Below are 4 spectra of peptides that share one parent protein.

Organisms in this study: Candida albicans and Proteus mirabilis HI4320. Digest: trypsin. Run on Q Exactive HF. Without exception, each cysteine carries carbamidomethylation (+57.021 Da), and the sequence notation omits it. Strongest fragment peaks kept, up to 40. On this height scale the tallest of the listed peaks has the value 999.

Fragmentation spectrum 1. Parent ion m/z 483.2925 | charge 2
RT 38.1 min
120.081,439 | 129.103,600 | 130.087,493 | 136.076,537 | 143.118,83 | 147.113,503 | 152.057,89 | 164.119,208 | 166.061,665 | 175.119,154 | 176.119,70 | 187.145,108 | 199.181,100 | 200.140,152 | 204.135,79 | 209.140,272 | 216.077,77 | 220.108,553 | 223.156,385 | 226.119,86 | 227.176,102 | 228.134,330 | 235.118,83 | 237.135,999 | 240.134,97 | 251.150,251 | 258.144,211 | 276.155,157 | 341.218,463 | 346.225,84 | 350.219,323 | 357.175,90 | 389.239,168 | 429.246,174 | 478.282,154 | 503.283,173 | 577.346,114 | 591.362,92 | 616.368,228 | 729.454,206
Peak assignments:
129.103,y1-H2O
130.087,y1-NH3
147.113,y1
209.140,a2
237.135,b2
258.144,y2-H2O
276.155,y2
341.218,internal IIN
350.219,b3
357.175,internal NLE
389.239,y3
503.283,y4
577.346,b5
616.368,y5
729.454,y6
Hits:
1) VHIINLEK	99%

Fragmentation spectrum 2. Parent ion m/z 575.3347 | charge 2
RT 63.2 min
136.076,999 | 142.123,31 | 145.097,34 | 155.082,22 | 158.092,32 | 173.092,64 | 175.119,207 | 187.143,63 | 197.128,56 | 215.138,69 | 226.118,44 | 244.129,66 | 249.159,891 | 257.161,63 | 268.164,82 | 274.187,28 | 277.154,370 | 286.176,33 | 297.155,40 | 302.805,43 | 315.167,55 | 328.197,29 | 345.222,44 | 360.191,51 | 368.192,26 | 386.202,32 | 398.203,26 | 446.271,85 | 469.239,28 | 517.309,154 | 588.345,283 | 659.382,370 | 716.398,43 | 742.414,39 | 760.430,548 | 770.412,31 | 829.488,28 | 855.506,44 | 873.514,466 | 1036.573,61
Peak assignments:
136.076,imm Y
145.097,internal TA-CO
155.082,internal TA-H2O
158.092,y1-NH3
173.092,internal TA
175.119,y1
187.143,internal LT-CO
197.128,internal LT-H2O
215.138,internal LT
226.118,internal TAA-H2O
244.129,internal TAA
249.159,a2
257.161,y2-NH3
268.164,internal LTA-H2O
274.187,y2
277.154,b2
286.176,internal LTA
315.167,internal TAAA
328.197,y3-NH3
345.222,y3
446.271,y4
517.309,y5
588.345,y6
659.382,y7
742.414,y8-H2O
760.430,y8
855.506,y9-H2O
873.514,y9
1036.573,y10
Hits:
1) LYLTAAATAVR	99%

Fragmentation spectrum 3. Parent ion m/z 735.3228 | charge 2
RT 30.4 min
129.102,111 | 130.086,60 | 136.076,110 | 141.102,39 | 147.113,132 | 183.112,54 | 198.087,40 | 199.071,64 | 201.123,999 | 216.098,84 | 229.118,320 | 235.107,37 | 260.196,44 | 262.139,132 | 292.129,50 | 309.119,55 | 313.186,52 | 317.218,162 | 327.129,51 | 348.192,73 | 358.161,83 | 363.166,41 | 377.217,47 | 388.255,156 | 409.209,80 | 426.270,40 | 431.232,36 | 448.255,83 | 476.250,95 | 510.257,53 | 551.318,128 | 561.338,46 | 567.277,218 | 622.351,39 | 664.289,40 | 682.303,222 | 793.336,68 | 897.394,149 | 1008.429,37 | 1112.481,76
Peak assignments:
129.102,y1-H2O
130.086,y1-NH3
147.113,y1
198.087,internal SQ-H2O
201.123,a2
216.098,internal SQ
229.118,b2
262.139,y2
358.161,b3
409.209,y3
510.257,y4
567.277,y5
664.289,y6-H2O
682.303,y6
793.336,y7-NH3
897.394,y8
1008.429,y9-NH3
1112.481,y10
Hits:
1) DLESQSQDGTFDK	99%

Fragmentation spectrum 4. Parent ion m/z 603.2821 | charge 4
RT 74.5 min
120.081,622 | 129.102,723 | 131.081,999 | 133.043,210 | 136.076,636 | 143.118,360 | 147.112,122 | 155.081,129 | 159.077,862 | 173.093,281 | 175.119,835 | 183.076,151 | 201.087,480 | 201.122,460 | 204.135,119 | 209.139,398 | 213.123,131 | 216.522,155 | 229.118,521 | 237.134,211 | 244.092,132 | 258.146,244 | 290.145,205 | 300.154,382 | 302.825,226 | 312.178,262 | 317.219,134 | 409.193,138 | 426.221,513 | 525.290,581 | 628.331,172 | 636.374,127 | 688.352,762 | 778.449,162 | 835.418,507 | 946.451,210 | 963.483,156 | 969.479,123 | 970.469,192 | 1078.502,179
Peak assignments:
120.081,imm F
131.081,a2
133.043,imm C(cam)
136.076,imm Y
159.077,b2
173.093,internal EA-CO
175.119,y1
183.076,internal EA-H2O
201.087,internal EA
201.122,internal VE-CO
229.118,internal VE
244.092,internal DQ
258.146,b3
300.154,internal AVE
312.178,y2
409.193,y3-NH3
426.221,y3
525.290,y4
688.352,y5
835.418,y6
946.451,y7-NH3
963.483,y7
1078.502,y8
Hits:
1) SAVEAVKEAAESCDQFYVNHR	99%

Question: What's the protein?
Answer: Small ribosomal subunit protein uS2 (rpsB, B4F2D3, Proteus mirabilis).

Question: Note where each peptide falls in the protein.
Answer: VHIINLEK (38-45), SAVEAVKEAAESCDQFYVNHR (75-95), DLESQSQDGTFDK (116-128), LYLTAAATAVR (212-222).

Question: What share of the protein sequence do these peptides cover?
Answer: Coverage: 53 of 241 residues, 22%.